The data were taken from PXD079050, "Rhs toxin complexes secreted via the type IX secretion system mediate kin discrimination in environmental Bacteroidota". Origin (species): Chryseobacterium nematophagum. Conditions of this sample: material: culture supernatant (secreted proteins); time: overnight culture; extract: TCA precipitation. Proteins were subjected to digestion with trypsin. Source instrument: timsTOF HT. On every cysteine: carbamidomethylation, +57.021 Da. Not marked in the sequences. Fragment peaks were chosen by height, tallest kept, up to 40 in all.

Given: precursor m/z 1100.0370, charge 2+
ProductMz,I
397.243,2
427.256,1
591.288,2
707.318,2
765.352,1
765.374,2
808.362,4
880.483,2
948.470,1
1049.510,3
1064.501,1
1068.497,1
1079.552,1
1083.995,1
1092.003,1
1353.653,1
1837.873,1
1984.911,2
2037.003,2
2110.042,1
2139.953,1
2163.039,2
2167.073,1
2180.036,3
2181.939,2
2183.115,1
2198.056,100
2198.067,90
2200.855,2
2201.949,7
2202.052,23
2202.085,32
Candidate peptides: {"ITFSGGMASGQIQLTDAQMSR": "90%"}
Modified residues: none | Formula: C91H151N27O32S2 | Theoretical neutral mass: 2198.0460 Da | Matched intensity: 4% | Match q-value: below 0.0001 | Neutral mass: 2198.059 Da | Residues whose order the peaks leave open: I1-T2, S4-A8, S9-I12, Q13-L14, D16-R21
Annotated peaks: 808.362 (y7), 1049.510 (y9), 707.318 (y6), 1984.911 (y19), 765.352 (b8), 1837.873 (y18)